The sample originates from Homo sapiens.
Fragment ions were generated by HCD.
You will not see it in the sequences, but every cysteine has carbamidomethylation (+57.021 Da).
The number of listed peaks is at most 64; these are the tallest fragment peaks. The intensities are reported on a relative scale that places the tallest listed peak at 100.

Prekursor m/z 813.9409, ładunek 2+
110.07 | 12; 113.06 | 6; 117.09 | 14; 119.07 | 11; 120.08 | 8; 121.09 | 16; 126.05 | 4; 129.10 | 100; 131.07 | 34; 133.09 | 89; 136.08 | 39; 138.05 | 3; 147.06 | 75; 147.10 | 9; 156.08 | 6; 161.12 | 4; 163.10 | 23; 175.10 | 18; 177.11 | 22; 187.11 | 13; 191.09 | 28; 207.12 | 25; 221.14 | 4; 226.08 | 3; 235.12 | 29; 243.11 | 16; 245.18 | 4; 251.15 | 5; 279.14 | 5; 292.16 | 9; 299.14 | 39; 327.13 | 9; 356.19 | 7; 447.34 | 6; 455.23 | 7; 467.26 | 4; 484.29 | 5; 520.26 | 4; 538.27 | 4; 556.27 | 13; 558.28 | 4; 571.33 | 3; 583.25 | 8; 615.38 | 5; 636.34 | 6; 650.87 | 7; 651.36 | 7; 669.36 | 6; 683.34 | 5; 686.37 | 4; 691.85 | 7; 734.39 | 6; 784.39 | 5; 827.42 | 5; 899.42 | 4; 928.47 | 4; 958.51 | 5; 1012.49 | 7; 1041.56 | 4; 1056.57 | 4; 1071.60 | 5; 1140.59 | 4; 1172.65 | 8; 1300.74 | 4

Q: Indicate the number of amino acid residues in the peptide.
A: 13 amino acid residues.

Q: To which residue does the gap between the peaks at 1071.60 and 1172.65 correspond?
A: gap=101.05; residue=threonine (T); residue mass=101.05

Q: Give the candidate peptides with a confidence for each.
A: YYKTIDDLKNQIL
Confidence: 99%

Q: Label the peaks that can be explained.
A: {"245.18": "y2", "615.38": "y5", "958.51": "y8", "1071.60": "y9", "1172.65": "y10", "1300.74": "y11", "650.87": "y11^2+", "327.13": "b2", "455.23": "b3", "556.27": "b4", "669.36": "b5", "784.39": "b6", "899.42": "b7", "1012.49": "b8", "1140.59": "b9", "691.85": "b11^2+", "538.27": "b4-H2O", "683.34": "b11-NH3^2+", "299.14": "a2", "356.19": "internal-NQI", "484.29": "internal-LKNQ", "136.08": "imm Y"}